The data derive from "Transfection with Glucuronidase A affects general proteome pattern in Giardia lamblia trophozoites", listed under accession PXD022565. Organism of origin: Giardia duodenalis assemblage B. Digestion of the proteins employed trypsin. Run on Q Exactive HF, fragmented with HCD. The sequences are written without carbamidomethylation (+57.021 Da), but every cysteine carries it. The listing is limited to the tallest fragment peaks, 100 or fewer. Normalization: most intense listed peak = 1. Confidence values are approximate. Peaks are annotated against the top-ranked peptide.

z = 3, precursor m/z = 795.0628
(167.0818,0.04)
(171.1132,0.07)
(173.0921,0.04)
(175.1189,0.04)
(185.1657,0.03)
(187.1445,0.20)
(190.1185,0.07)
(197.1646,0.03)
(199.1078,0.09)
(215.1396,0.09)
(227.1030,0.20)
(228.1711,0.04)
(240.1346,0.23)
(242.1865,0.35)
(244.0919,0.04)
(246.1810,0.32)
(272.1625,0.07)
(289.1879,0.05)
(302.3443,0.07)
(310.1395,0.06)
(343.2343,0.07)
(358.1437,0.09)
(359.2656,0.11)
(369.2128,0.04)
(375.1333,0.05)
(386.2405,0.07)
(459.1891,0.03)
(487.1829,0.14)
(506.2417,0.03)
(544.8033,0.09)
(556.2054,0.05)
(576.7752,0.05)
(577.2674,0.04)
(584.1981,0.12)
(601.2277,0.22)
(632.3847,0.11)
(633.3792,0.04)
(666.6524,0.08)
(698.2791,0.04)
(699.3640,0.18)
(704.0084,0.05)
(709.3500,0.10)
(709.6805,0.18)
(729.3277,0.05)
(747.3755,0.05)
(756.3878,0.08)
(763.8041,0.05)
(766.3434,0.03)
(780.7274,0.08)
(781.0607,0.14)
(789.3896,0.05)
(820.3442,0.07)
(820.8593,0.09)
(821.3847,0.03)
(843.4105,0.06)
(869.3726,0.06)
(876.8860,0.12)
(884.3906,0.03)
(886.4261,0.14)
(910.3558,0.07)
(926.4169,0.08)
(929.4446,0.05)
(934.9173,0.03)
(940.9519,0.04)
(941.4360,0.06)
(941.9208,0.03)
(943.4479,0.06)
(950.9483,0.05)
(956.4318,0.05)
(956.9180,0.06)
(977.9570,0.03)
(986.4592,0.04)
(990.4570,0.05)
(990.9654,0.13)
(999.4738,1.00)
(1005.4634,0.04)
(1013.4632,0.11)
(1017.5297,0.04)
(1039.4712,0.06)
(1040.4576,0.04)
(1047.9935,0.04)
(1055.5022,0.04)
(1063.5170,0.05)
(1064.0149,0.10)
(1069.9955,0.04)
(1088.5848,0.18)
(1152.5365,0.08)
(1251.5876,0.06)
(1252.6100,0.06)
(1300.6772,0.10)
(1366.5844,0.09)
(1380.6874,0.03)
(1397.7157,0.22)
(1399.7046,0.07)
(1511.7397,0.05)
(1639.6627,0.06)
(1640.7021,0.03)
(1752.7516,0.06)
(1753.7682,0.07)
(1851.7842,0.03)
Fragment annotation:
246.1810	y2
359.2656	y3
632.3847	y5
1088.5848	y10
544.8033	y10^2
1300.6772	y12
1397.7157	y13
699.3640	y13^2
1511.7397	y14
756.3878	y14^2
886.4261	y16^2
950.9483	y17^2
999.4738	y18^2
666.6524	y18^3
1063.5170	y19^2
709.3500	y19^3
386.2405	b3
986.4592	b8
956.4318	b17^2
228.1711	y2-H2O
1380.6874	y13-NH3
747.3755	y14-H2O^2
990.4570	y18-H2O^2
990.9654	y18-NH3^2
240.1346	b2-H2O
369.2128	b3-NH3
789.3896	parent-NH3^3
244.0919	internal DAG
310.1395	internal PPD
358.1437	internal PEM
375.1333	internal MEN
487.1829	internal PEME
601.2277	internal PEMEN
698.2791	internal PEMENP
709.6805	y19^3 iso1
1064.0149	y19^2 iso1
Possible identities:
- [Carbamyl]-TLKPEMENPPDAGRGDCIIVK | good
Formula: C100H167N29O34S2
Calculated mass: 2382.1672 Da
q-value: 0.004